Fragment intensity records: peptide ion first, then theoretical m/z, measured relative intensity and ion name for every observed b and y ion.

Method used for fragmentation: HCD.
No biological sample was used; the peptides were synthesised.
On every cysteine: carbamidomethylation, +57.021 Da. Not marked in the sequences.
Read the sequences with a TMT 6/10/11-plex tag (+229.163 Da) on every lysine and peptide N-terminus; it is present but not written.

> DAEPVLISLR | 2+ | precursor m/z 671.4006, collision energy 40
175.119 84 y1
288.203 11 y2
345.197 63 b1
375.235 14 y3
416.234 33 b2
488.319 8 y4
545.277 100 b3
601.403 8 y5
642.330 18 b4
700.472 3 y6
741.398 83 b5
797.524 64 y7
854.482 51 b6
926.567 8 y8
967.566 9 b7
997.604 44 y9
1054.598 6 b8

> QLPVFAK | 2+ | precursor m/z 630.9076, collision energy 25
358.229 42 b1
376.276 10 y1
447.313 9 y2
452.297 3 y6²⁺
471.313 82 b2
594.381 9 y3
667.434 7 b4
693.450 2 y4
790.502 100 y5
814.502 5 b5
885.540 7 b6
903.586 24 y6

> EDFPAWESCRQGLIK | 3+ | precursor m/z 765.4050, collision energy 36
359.213 21 b1
376.276 81 y1
472.316 7 y6²⁺
474.240 100 b2
489.360 31 y2
552.331 2 y7²⁺
595.847 29 y8²⁺
602.444 6 y3
621.308 34 b3
659.465 26 y4
660.369 5 y9²⁺
718.361 7 b4
753.408 7 y10²⁺
754.346 7 b10²⁺
787.524 14 y5
788.927 2 y11²⁺
789.398 36 b5
837.453 33 y12²⁺
903.428 11 b13²⁺
910.988 59 y13²⁺
959.970 9 b14²⁺
968.501 14 y14²⁺
975.477 14 b6
1104.520 19 b7
1190.688 5 y8
1319.730 5 y9
1673.900 2 y12

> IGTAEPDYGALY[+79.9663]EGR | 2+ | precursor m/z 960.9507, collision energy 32
175.119 15 y1
232.140 37 y2
343.254 50 b1
361.183 8 y3
400.276 19 b2
501.323 26 b3
572.361 28 b4
604.213 9 y4
610.753 3 y10²⁺
701.403 100 b5
717.297 7 y5
788.334 10 y6
798.456 3 b6
845.355 15 y7
913.483 82 b7
1008.419 95 y8
1076.546 10 b8
1133.568 7 b9
1204.605 13 b10
1220.498 63 y10
1317.689 5 b11
1349.541 2 y11
1420.578 8 y12
1521.626 5 y13
1560.719 6 b12
1578.647 20 y14
1689.761 4 b13
1746.782 3 b14

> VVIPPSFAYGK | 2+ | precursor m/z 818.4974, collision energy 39
329.239 54 b1
376.276 7 y1
428.307 100 b2
433.297 19 y2
499.779 1 y7²⁺
541.391 47 b3
548.305 12 y8²⁺
596.361 15 y3
667.398 9 y4
814.466 5 y5
901.498 6 y6
998.551 13 y7
1095.604 49 y8
1208.688 4 y9
1307.756 1 y10

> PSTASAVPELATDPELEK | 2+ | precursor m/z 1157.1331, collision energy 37
376.276 24 y1
414.255 8 b2
505.318 11 y2
515.303 11 b3
586.340 14 b4
618.402 13 y3
673.372 27 b5
687.372 3 y10²⁺
744.409 58 b6
747.445 2 y4
843.477 57 b7
844.498 100 y5
959.525 4 y6
1060.572 4 y7
1069.573 5 b9
1131.609 3 y8
1182.657 2 b10
1244.694 2 y9
1253.694 2 b11
1469.769 5 b13
1470.789 10 y11

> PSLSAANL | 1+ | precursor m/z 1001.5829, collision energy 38
414.255 95 b2
527.339 55 b3
614.371 100 b4
685.408 58 b5
756.445 28 b6
870.488 15 b7

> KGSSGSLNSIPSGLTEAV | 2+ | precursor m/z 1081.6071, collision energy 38
118.086 3 y1
189.123 5 y2
318.166 1 y3
419.214 2 y4
587.428 19 b1
638.867 100 b9²⁺
644.450 5 b2
695.409 26 b10²⁺
731.482 5 b3
773.404 13 y8
787.451 3 b12²⁺
815.962 3 b13²⁺
818.514 4 b4
872.504 1 b14²⁺
875.535 5 b5
962.567 12 b6
1075.651 9 b7
1189.694 25 b8
1276.726 42 b9
1389.810 16 b10

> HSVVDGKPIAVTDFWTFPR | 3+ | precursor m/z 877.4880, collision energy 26
175.119 3 y1
272.172 6 y2
367.229 20 b1
419.240 4 y3
454.261 9 b2
553.330 11 b3
591.356 80 b7²⁺
652.398 4 b4
696.424 20 b9²⁺
731.943 15 b10²⁺
767.425 69 b5
781.477 13 b11²⁺
853.436 42 y6
889.514 70 b13²⁺
932.520 100 y14²⁺
963.048 4 b14²⁺
990.033 6 y15²⁺
1039.567 8 y16²⁺
1089.101 7 y17²⁺
1132.617 16 y18²⁺
1449.753 10 y12

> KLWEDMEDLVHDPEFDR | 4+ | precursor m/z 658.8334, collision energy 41
175.119 19 y1
290.146 1 y2
294.218 4 b1²⁺
332.158 1 y5²⁺
350.760 4 b2²⁺
437.214 8 y3
443.799 4 b3²⁺
458.201 5 y7²⁺
508.321 6 b4²⁺
565.834 46 b5²⁺
566.257 1 y4
587.428 3 b1
631.354 10 b6²⁺
657.341 1 b12³⁺
663.310 69 y5
695.876 11 b7²⁺
700.512 1 b2
753.389 100 b8²⁺
778.337 7 y6
809.931 10 b9²⁺
859.465 2 b10²⁺
915.396 5 y7